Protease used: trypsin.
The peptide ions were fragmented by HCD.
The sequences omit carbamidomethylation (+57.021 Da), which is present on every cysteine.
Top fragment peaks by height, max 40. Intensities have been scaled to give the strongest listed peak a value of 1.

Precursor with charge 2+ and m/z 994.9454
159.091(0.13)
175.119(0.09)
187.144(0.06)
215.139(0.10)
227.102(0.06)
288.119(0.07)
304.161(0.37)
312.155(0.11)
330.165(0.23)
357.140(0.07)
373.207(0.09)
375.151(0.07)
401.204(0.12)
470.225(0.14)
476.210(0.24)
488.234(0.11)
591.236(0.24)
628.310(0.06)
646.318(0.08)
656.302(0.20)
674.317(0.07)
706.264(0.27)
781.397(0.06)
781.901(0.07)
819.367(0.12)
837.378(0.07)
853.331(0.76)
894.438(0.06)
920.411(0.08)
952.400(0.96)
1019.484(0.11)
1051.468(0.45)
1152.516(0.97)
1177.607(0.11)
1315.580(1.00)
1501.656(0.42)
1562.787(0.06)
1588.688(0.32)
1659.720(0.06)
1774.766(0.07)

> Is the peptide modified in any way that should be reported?
No modification to report.

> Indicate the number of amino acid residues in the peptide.
Length: 17 residues.

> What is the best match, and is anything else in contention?
1) LTDASWYTVVFDDGDER [99%]

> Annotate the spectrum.
- 175.12: y_1
- 304.16: y_2
- 476.21: y_4
- 591.24: y_5
- 706.26: y_6
- 853.33: y_7
- 952.40: y_8
- 1051.47: y_9
- 1152.52: y_10
- 1315.58: y_11
- 1501.66: y_12
- 1588.69: y_13
- 1659.72: y_14
- 1774.77: y_15
- 215.14: b_2
- 330.17: b_3
- 401.20: b_4
- 488.23: b_5
- 674.32: b_6
- 837.38: b_7
- 312.16: b_3-H2O
- 470.23: b_5-H2O
- 656.30: b_6-H2O
- 819.37: b_7-H2O
- 920.41: b_8-H2O
- 1019.48: b_9-H2O
- 187.14: a_2
- 373.21: a_4
- 646.32: a_6
- 288.12: internal TDA
- 375.15: internal TDAS
- 159.09: imm W

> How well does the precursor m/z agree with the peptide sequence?
Since the calculated m/z is 994.9473, the error works out to -1.9 ppm.

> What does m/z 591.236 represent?
That peak, m/z 591.236, is y_5: the last 5 residues (DGDER), charge 1+.